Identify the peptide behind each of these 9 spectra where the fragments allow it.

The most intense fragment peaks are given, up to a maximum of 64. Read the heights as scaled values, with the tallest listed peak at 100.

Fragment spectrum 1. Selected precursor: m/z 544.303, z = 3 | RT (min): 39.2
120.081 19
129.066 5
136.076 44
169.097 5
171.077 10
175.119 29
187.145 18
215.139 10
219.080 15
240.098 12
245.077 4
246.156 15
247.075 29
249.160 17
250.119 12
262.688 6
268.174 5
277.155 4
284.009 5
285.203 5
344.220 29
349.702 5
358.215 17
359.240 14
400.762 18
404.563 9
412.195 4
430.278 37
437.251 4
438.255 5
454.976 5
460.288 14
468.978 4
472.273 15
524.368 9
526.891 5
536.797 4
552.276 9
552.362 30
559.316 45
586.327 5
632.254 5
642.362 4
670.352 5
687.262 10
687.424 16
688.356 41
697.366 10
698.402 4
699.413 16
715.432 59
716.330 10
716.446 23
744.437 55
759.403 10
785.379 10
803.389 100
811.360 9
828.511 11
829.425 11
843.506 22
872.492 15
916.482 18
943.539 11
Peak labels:
* 175.119 = y1 +R
* 246.156 = y2 +A
* 359.240 = y3 +L
* 430.278 = y4 +A
* 559.316 = y5 +E
* 688.356 = y6 +E
* 803.389 = y7 +D
* 916.482 = y8 +I
* 285.203 = b2 +KR
* 552.362 = b5 +PAV
* 715.432 = b6 +Y
* 358.215 = b6^2+
* 828.511 = b7 +I
* 943.539 = b8 +D
* 472.273 = b8^2+
* 536.797 = b9^2+ +E
* 670.352 = y6-H2O
* 785.379 = y7-H2O
* 268.174 = b2-NH3
* 698.402 = b6-NH3
* 349.702 = b6-NH3^2+
* 524.368 = a5
* 169.097 = int. PA
* 245.077 = int. DE
* 249.160 = int. YI-CO
* 277.155 = int. YI
* 136.076 = imm(Y)
Peptide call: KRPAVYIDEEALAR, 0.99
Chemical formula: C72H119N21O22; Precursor neutral mass: 1629.887 Da

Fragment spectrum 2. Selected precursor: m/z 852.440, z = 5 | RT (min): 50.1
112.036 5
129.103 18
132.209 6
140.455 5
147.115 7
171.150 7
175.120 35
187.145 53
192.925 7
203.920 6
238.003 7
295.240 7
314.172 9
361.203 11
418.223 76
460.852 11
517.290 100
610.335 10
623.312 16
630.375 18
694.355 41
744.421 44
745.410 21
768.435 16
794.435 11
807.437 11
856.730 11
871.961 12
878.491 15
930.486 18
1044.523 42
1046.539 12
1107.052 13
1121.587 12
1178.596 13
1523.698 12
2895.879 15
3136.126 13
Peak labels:
* 175.120 = y1 +R
* 361.203 = y2 +W
* 418.223 = y3 +G
* 517.290 = y4 +V
* 630.375 = y5 +I
* 744.421 = y6 +N
* 930.486 = y8 +GE
* 1044.523 = y9 +N
* 878.491 = b7
Peptide call: [Acetyl]-GYAFIKRIKDGGVIDSVKTIC[Carbamidomethyl]VGDHIESINGENIVGWR, 0.60
Precursor neutral mass: 4257.164 Da

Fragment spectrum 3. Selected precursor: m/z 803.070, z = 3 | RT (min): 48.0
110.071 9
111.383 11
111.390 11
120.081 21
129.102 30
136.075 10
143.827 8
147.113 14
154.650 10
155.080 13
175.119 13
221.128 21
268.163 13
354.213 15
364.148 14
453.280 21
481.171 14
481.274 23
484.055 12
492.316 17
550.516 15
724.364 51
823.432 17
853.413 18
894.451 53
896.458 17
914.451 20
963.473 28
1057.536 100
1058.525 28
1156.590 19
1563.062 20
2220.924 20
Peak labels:
* 175.119 = y1 +R
* 724.364 = y6
* 823.432 = y7 +V
* 1156.590 = y10 +VYA
* 914.451 = y17^2+
* 481.274 = b6
* 894.451 = b11
* 1057.536 = b12 +Y
* 129.102 = a2
* 453.280 = a6
* 155.080 = int. GP
* 268.163 = int. PGL
* 110.071 = imm(H)
* 120.081 = imm(F)
* 136.075 = imm(Y)
Peptide call: VGGPGLVAGAN[Deamidated]YGHVYAVFETATR, 0.90
Chemical formula: C109H163N29O33; Precursor neutral mass: 2406.188 Da

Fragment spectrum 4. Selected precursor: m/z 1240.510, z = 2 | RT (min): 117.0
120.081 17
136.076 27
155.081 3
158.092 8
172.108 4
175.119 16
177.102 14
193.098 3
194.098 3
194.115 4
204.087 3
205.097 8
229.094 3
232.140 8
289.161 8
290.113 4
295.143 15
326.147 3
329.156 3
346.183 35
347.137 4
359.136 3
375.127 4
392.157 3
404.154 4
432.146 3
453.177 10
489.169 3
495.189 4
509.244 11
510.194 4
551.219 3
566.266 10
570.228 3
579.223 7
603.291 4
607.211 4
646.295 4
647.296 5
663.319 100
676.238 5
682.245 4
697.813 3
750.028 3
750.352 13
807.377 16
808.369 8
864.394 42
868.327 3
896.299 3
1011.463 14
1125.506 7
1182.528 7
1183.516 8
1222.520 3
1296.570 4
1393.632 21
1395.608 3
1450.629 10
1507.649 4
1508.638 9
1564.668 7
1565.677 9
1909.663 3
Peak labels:
* 175.119 = y1 +R
* 232.140 = y2 +G
* 289.161 = y3 +G
* 346.183 = y4 +G
* 509.244 = y5 +Y
* 566.266 = y6 +G
* 663.319 = y7 +P
* 750.352 = y8 +S
* 807.377 = y9 +G
* 864.394 = y10 +G
* 1011.463 = y11 +F
* 1125.506 = y12 +N
* 1182.528 = y13 +G
* 1296.570 = y15 +GG
* 1393.632 = y16 +P
* 158.092 = y1-NH3
* 329.156 = y4-NH3
* 646.295 = y7-NH3
* 1222.520 = y14-NH3
* 229.094 = b2-H2O
* 155.081 = int. GP
* 177.102 = int. FG-CO
* 205.097 = int. FG
* 392.157 = int. GYNG
* 120.081 = imm(F)
* 136.076 = imm(Y)
Peptide call: [Acetyl]-FGDGYNGYGGGPGGGNFGGSPGYGGGR, 0.90
Chemical formula: C108H142N32O37; Precursor neutral mass: 2479.005 Da

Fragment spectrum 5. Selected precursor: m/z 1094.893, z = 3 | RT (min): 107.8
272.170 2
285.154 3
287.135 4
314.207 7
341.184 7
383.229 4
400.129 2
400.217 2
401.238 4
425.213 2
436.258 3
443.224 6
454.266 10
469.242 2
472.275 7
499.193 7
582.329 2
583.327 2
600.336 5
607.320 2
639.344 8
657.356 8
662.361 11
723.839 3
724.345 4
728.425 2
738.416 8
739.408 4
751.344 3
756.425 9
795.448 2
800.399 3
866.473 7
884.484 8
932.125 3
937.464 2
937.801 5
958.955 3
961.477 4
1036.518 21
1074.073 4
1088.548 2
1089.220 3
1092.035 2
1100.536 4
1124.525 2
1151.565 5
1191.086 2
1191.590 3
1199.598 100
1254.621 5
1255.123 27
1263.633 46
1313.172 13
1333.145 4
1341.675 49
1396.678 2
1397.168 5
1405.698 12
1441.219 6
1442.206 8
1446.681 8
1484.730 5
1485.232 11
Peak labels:
* 272.170 = y2 +PR
* 662.361 = y5 +YLN
* 1124.525 = y9
* 937.464 = y15^2+
* 1036.518 = y17^2+ +PT
* 1100.536 = y18^2+ +Q
* 1199.598 = y20^2+ +PT
* 1263.633 = y21^2+ +Q
* 1313.172 = y22^2+ +V
* 1341.675 = y23^2+ +G
* 1405.698 = y24^2+ +Q
* 1441.219 = y25^2+ +A
* 1484.730 = y26^2+ +S
* 314.207 = b3 +SLL
* 401.238 = b4 +S
* 472.275 = b5 +A
* 600.336 = b6 +Q
* 657.356 = b7 +G
* 756.425 = b8 +V
* 884.484 = b9 +Q
* 1092.035 = y18-NH3^2+
* 1191.086 = y20-NH3^2+
* 1254.621 = y21-H2O^2+
* 1255.123 = y21-NH3^2+
* 1333.145 = y23-NH3^2+
* 1396.678 = y24-H2O^2+
* 1397.168 = y24-NH3^2+
* 383.229 = b4-H2O
* 454.266 = b5-H2O
* 582.329 = b6-H2O
* 639.344 = b7-H2O
* 738.416 = b8-H2O
* 739.408 = b8-NH3
* 866.473 = b9-H2O
* 728.425 = a8
* 1088.548 = precursor-H2O^3+
* 285.154 = int. QGV
* 287.135 = int. SAQ
* 400.217 = int. LSAQ
* 1191.590 = y20-NH3^2+ 13C
* 1485.232 = y26^2+ 13C
Peptide call: SLLSAQGVQPTQPTAFEFVRPYSDYLNPR with an M+1 precursor, 0.90
Chemical formula: C149H225N39O45; Precursor neutral mass: 3281.657 Da (M+1 peak)

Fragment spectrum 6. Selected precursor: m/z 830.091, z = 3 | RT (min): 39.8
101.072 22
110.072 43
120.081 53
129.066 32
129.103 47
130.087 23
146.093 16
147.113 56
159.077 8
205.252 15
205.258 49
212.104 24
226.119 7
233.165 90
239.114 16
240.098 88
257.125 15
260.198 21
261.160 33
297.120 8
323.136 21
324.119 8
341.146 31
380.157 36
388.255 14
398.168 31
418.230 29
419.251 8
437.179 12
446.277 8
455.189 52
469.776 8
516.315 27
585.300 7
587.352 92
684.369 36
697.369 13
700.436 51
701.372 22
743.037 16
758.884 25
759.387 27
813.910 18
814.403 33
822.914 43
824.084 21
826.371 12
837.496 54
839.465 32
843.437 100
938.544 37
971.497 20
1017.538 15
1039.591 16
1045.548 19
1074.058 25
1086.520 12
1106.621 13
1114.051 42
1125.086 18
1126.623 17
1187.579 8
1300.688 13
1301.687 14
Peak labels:
* 147.113 = y1 +K
* 260.198 = y2 +L
* 388.255 = y3 +Q
* 516.315 = y4 +Q
* 587.352 = y5 +A
* 700.436 = y6 +L
* 837.496 = y7 +H
* 419.251 = y7^2+
* 938.544 = y8 +T
* 469.776 = y8^2+
* 1039.591 = y9 +T
* 1126.623 = y10 +S
* 1300.688 = y12 +SS
* 701.372 = y13^2+ +T
* 758.884 = y14^2+ +D
* 822.914 = y15^2+ +Q
* 129.103 = y1-H2O
* 130.087 = y1-NH3
* 813.910 = y15-H2O^2+
* 814.403 = y15-NH3^2+
* 101.072 = imm(Q)
* 110.072 = imm(H)
* 120.081 = imm(F)
* 759.387 = y14^2+ 13C
* 1301.687 = y12 13C
Peptide call: [Acetyl]-QERLFKQDTSSSTTHLAQQLK, 0.85
Chemical formula: C106H174N32O37; Precursor neutral mass: 2487.251 Da

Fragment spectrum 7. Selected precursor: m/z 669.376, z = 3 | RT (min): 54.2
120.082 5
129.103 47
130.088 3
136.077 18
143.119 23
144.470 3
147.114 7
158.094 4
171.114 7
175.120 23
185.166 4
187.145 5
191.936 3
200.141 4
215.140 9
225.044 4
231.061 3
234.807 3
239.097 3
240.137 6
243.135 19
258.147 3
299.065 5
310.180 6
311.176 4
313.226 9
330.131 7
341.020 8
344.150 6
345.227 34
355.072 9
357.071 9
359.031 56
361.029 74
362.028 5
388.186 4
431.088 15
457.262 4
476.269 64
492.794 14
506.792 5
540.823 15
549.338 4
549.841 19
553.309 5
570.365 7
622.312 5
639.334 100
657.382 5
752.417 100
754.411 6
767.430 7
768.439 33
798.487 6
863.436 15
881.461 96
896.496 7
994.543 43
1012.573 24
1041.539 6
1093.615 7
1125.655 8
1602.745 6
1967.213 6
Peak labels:
* 175.120 = y1 +R
* 345.227 = y3 +GI
* 476.269 = y4 +M
* 639.334 = y5 +Y
* 752.417 = y6 +L
* 881.461 = y7 +E
* 994.543 = y8 +L
* 1093.615 = y9 +V
* 200.141 = b2 +KA
* 313.226 = b3 +I
* 570.365 = b5 +EK
* 1012.573 = b9
* 506.792 = b9^2+
* 1125.655 = b10 +L
* 158.094 = y1-NH3
* 622.312 = y5-NH3
* 143.119 = int. GI-CO
* 171.114 = int. GI
* 215.140 = int. IE-CO
* 231.061 = int. DD
* 240.137 = int. EK-H2O
* 243.135 = int. IE
* 258.147 = int. EK
* 330.131 = int. DDV
* 344.150 = int. IDD
* 136.077 = imm(Y)
Peptide call: KAIEKIDDVLELYMGIR, 0.99
Chemical formula: C90H152N22O27S; Precursor neutral mass: 2005.106 Da

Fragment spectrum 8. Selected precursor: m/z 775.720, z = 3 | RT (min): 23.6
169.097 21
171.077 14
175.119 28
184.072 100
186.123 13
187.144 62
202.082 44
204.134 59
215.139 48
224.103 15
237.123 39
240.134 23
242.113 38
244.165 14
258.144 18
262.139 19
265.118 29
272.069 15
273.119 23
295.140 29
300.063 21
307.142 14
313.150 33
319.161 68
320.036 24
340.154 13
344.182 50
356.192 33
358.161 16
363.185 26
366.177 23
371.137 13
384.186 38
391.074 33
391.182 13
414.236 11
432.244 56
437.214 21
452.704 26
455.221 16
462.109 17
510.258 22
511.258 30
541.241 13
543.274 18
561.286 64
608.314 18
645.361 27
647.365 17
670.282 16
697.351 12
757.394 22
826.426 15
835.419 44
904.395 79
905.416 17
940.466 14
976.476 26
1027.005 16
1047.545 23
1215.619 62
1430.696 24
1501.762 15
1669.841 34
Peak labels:
* 391.182 = y3 +DEK
* 647.365 = y5 +KK
* 976.476 = y8 +AEE
* 1047.545 = y9 +A
* 1215.619 = y11 +PA
* 608.314 = y11^2+
* 1430.696 = y14 +GSA
* 1501.762 = y15 +A
* 1669.841 = y17 +PA
* 835.419 = y17^2+
* 1027.005 = y22^2+
* 202.082 = b2 +[Carbamyl]-SA
* 273.119 = b3 +A
* 258.144 = y2-H2O
* 826.426 = y17-H2O^2+
* 184.072 = b2-H2O
* 224.103 = int. PGS-H2O
* 240.134 = int. AAP
* 242.113 = int. PGS
* 313.150 = int. APGS
* 384.186 = int. PGSAA
* 455.221 = int. PAAGSA
Peptide call: [Carbamyl]-SAAPGSAAPAAGSAPAAAEEKKDEK, 0.90
Chemical formula: C96H157N29O38; Precursor neutral mass: 2324.138 Da

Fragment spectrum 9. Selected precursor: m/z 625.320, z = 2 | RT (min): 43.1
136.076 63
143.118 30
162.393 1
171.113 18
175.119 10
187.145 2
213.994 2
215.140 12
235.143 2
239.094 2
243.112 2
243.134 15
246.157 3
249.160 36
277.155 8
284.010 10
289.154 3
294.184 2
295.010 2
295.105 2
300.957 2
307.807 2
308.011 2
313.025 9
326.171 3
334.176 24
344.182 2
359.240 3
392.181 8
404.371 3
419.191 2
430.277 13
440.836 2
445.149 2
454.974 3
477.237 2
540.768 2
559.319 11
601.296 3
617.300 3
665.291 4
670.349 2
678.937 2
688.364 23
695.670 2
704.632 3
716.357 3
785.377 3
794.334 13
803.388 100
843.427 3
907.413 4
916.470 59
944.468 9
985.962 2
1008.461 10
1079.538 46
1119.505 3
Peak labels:
* 175.119 = y1 +R
* 246.157 = y2 +A
* 359.240 = y3 +L
* 430.277 = y4 +A
* 559.319 = y5 +E
* 688.364 = y6 +E
* 803.388 = y7 +D
* 916.470 = y8 +I
* 1079.538 = y9 +Y
* 171.113 = b2 +AV
* 334.176 = b3 +Y
* 670.349 = y6-H2O
* 785.377 = y7-H2O
* 143.118 = a2
* 249.160 = int. YI-CO
* 277.155 = int. YI
* 392.181 = int. YID
* 136.076 = imm(Y)
Peptide call: AVYIDEEALAR, 0.90
Chemical formula: C55H88N14O19; Precursor neutral mass: 1248.625 Da

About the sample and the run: Source organism: Homo sapiens. MS/MS fragmentation: HCD.